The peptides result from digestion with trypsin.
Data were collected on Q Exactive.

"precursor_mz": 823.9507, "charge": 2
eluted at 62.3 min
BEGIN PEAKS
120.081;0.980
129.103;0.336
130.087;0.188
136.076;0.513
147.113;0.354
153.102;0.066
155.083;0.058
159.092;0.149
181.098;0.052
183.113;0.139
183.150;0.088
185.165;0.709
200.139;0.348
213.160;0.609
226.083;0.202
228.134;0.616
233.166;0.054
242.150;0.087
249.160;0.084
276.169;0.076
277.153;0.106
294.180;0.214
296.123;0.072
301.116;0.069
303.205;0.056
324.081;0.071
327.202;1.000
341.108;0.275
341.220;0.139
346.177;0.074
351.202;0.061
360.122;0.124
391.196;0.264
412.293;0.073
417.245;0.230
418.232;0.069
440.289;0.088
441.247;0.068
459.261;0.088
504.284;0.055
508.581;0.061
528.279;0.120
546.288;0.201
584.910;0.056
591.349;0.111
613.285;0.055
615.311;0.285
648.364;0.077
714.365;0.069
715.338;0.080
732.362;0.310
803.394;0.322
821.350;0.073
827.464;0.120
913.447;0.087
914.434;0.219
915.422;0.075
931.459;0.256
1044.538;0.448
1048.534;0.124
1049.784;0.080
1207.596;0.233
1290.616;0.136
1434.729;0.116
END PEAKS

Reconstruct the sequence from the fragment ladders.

The precursor at m/z 823.9507 with charge 2+ has a neutral mass of 1645.887 Da.

y series, C-terminal residue first, counted from water plus a proton (19.018):
y1 147.113: +128.095 = K
y 303.205: +156.092 = a gap that fits R, or G + V (order open)
y 417.245: +114.040 = N
y 546.288: +129.043 = E
y 732.362: +186.074 = W
y 803.394: +71.032 = A
y 931.459: +128.065 = Q
y 1044.538: +113.079 = L/I
y 1207.596: +163.058 = Y
y 1434.729: +227.133 = a gap that fits A + R, or L/I + N, or Q + V (order open)
Intact peptide (MH+) less the final y ion: 212.17 = a gap that fits L/I + V (order open)

b ladder as read from the N-terminus, with a proton (1.007) as the base:
b2 213.160: +212.153 = a gap that fits L/I + V (order open)
b3 327.202: +114.042 = N
b4 440.289: +113.087 = L/I

That gives <gap 212.153>NLYLQAWEN<gap 156.092>K; these steps do not settle the rest. L stands for leucine or isoleucine, which have the same mass.

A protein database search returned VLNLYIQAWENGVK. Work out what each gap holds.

212.153 Da is VL, whose residues add up to 212.152.
156.092 Da is GV, whose residues add up to 156.090.
Whole peptide: calculated 1645.883 Da, measured 1645.887.

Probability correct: 99%
Peak assignments: 327.20 -> b3+ | 185.17 -> a2+ | 228.13 -> int. LN | 213.16 -> b2+ | 136.08 -> imm(Y) | 1044.54 -> y9+ | 147.11 -> y1+ | 200.14 -> int. LN-CO | 129.10 -> y1-H2O+ | 803.39 -> y7+ | 732.36 -> y6+ | 391.20 -> int. NLY | 931.46 -> y8+ | 1207.60 -> y10+ | 417.25 -> y4+ | 914.43 -> y8-NH3+ | 546.29 -> y5+ | 130.09 -> y1-NH3+ | 159.09 -> imm(W) | 341.22 -> int. LNL | 528.28 -> y5-H2O+ | 827.46 -> b7-NH3+ | 1434.73 -> y12+ | 277.15 -> int. LY | 440.29 -> b4+ | 913.45 -> y8-H2O+ | 242.15 -> int. IQ | 249.16 -> int. LY-CO | 715.34 -> y6-NH3+ | 412.29 -> a4+ | 714.37 -> y6-H2O+ | 301.12 -> int. ENG | 303.21 -> y3+ | 504.28 -> int. LNLY